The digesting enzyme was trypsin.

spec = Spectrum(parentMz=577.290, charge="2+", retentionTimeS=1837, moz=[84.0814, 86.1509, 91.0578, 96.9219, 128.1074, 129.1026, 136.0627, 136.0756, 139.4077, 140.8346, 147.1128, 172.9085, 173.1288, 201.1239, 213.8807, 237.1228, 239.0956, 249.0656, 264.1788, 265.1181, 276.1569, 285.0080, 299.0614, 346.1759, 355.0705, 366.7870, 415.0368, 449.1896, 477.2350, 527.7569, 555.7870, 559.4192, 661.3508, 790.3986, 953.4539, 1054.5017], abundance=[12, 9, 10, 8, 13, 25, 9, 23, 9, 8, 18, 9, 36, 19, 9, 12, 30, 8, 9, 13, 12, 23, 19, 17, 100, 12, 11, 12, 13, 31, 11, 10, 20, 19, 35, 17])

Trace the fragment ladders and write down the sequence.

Converting the precursor at m/z 577.290 (2+) to neutral mass gives 1152.565 Da.

y ladder as read from the C-terminus, with water plus a proton (19.018) as the base:
y1 147.1128: +128.0950 = K
y2 276.1569: +129.0441 = E
y(n) 661.3508: +385.1939 = residues not identified by this step
y(n) 790.3986: +129.0478 = E
y(n) 953.4539: +163.0553 = Y
y(n) 1054.5017: +101.0478 = T
Subtracting the last y ion from MH+: 99.07 = V

Together the steps give VTYE[385.1939]EK, with each open stretch written as its mass.

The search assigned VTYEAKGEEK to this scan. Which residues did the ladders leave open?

AKGE accounts for the 385.1939 gap (calc. 385.196).
The peptide's calculated mass is 1152.566 Da.

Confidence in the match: very strong
Interpreted peaks:
147.11: y1+
276.16: y2+
661.35: y6+
790.40: y7+
953.45: y8+
477.24: y8++
1054.50: y9+
527.76: y9++
201.12: b2+
129.10: y1-H2O+
346.18: b3-H2O+
173.13: a2+
84.08: imm(K-NH3)
136.08: imm(Y)